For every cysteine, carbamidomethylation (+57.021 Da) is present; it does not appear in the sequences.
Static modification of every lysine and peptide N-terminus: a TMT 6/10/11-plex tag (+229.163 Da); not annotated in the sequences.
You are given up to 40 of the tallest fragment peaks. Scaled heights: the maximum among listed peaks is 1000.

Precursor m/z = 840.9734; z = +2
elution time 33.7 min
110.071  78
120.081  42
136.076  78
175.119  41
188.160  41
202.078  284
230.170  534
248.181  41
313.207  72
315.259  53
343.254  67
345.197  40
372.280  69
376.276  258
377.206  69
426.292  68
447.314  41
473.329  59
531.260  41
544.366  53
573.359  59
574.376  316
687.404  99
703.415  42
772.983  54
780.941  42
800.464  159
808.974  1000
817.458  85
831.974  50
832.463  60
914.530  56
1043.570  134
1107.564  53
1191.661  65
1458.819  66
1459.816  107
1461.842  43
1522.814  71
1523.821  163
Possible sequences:
1) M[+15.9949]IFNLNEPTK - weak
2) M[+15.9949]LFNLNEPTK - very weak
Mass alone cannot separate the I and L versions.
Identified fragments, assuming the first: 376.276 (y1) | 574.376 (y3) | 703.415 (y4) | 817.458 (y5) | 1191.661 (y8) | 377.206 (b1) | 1107.564 (b7) | 426.292 (b2-CH4SO) | 573.359 (b3-CH4SO) | 687.404 (b4-CH4SO) | 914.530 (b6-CH4SO) | 1043.570 (b7-CH4SO) | 808.974 (p-CH4SO²⁺) | 831.974 (p-H2O²⁺) | 832.463 (p-NH3²⁺) | 120.081 (Imm-F) | 230.170 (cleaved tag)

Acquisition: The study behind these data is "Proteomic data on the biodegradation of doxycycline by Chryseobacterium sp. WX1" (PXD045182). The biological material was derived from Chryseobacterium sp. P567. Sample conditions: strain: WX1; material: cells; time: 24 h; medium: doxycycline degradation medium. Digestion was done with trypsin. MS instrument: Orbitrap Exploris 480 | fragmentation: HCD.